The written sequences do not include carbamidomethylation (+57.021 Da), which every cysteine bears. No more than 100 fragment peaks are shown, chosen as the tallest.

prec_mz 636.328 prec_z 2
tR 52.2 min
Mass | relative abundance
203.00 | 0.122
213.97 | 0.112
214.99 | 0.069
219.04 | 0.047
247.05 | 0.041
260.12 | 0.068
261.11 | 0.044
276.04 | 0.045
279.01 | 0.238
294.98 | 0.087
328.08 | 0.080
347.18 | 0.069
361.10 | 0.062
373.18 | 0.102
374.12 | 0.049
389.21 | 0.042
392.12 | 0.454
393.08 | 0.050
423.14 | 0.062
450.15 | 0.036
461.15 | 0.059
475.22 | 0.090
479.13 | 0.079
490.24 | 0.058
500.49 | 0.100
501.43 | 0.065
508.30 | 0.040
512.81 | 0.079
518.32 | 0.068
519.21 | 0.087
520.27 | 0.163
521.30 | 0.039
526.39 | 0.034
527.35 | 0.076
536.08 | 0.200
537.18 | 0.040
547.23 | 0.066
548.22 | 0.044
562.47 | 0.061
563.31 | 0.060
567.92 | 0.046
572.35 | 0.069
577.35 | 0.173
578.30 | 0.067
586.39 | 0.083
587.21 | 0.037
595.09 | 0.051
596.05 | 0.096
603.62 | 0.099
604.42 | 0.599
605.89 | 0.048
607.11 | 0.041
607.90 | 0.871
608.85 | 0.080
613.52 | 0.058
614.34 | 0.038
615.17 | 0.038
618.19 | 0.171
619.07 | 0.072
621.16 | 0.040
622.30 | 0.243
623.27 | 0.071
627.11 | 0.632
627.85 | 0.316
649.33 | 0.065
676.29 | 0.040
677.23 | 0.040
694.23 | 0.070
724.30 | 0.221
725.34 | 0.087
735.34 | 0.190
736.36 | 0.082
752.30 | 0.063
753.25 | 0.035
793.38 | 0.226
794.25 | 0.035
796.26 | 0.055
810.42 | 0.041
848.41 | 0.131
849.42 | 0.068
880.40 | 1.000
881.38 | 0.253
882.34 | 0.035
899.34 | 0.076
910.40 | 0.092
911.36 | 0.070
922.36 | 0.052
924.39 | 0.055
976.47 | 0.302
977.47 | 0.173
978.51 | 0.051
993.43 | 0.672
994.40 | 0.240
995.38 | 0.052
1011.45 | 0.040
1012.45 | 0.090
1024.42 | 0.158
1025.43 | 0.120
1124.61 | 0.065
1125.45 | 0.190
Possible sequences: {"M(+15.99)MLSCLFLLK": "80%", "MM(+15.99)LSCLFLLK": "5%"}
These differ only in where the modification sits.
Measured neutral mass: 1270.641 Da
Ion assignments for the leading candidate: [(260.12, "y2+"), (279.01, "b2+"), (373.18, "y3+"), (392.12, "b3+"), (393.08, "b3+ iso1"), (461.15, "b4-H2O+"), (479.13, "b4+"), (520.27, "y4+"), (521.30, "y4+ iso1"), (621.16, "b5-H2O+"), (627.11, "prec-H2O++"), (752.30, "b6+"), (753.25, "b6+ iso1"), (793.38, "y6+"), (794.25, "y6+ iso1"), (880.40, "y7+"), (881.38, "y7+ iso1"), (899.34, "b7+"), (976.47, "y8-NH3+"), (977.47, "y8-NH3+ iso1"), (993.43, "y8+"), (1012.45, "b8+"), (1124.61, "y9+"), (1125.45, "b9+")]

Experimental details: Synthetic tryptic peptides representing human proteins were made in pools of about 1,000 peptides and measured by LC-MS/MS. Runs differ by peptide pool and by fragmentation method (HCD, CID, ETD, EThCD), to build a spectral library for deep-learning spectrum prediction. Sample conditions: run type: standard; material: synthetic tryptic peptide pool. The peptide ions were fragmented by CID; the mass spectrometer was Orbitrap Fusion ETD. Fragment m/z values are accurate only to about 0.5. The peptides are synthetic standards.